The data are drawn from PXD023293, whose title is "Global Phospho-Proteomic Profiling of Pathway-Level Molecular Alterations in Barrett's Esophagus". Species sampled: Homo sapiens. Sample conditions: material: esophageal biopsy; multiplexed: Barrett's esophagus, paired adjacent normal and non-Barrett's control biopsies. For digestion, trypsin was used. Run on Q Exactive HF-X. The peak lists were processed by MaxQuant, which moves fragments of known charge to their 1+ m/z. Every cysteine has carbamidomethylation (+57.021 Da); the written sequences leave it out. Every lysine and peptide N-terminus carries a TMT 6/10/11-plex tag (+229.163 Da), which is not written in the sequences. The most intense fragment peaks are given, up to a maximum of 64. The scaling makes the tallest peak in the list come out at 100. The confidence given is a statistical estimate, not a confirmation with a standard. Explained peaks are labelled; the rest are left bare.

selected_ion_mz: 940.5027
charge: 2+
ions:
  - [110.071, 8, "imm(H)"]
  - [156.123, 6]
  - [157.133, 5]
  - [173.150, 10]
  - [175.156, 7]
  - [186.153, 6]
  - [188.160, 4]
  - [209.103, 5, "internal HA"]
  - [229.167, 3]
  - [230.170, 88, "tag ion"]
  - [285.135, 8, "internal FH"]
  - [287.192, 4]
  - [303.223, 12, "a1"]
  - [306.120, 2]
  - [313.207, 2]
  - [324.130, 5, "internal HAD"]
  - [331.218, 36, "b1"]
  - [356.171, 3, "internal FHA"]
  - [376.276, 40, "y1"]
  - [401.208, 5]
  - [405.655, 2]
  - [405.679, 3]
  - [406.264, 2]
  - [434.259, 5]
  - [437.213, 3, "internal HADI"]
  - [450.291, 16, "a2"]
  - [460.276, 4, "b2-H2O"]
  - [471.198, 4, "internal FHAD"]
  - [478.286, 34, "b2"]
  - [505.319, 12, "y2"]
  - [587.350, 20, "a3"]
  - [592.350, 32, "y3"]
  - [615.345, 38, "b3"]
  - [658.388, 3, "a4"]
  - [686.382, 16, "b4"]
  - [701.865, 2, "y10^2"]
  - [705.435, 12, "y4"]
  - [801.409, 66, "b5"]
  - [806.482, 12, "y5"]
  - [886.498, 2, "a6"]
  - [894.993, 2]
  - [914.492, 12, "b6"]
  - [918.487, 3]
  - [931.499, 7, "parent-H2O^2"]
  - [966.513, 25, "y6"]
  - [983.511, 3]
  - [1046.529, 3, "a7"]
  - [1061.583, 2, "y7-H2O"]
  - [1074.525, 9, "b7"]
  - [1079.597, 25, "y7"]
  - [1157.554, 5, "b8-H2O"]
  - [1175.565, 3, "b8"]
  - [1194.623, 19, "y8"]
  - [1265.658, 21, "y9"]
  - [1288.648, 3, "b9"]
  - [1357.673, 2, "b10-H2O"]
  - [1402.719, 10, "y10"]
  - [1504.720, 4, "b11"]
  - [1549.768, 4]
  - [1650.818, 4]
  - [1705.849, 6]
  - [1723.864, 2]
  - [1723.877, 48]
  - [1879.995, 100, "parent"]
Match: TFHADICTLSEK
Match confidence: 99%
Calculated monoisotopic mass: 1878.9915 Da
Share of listed intensity explained: 84%
Bond coverage: 11 of 11
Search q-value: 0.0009
Termini: one end was not made by the enzyme